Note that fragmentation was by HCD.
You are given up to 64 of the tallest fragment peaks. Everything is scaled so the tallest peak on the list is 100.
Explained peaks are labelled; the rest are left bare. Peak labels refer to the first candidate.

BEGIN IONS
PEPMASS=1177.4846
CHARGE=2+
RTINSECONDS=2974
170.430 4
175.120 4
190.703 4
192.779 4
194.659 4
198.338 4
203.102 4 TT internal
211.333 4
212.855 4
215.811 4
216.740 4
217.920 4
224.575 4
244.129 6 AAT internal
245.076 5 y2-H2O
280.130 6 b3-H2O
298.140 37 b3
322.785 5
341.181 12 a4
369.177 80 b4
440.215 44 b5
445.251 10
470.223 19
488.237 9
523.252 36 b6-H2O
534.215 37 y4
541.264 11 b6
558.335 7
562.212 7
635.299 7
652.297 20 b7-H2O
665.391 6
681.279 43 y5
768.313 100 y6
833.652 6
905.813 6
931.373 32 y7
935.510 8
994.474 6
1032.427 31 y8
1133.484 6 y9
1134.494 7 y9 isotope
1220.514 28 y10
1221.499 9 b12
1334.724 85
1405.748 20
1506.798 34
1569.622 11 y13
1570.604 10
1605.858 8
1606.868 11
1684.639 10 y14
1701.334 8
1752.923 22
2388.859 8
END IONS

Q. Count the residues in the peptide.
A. 21 residues long.

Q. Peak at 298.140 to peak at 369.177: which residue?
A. The gap amounts to 71.037; the matching residue is alanine (A) at residue mass 71.037.

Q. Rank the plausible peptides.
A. [Gln->pyro-Glu]-QSVAATEDSFDSTTYSFRDED
How sure: 99%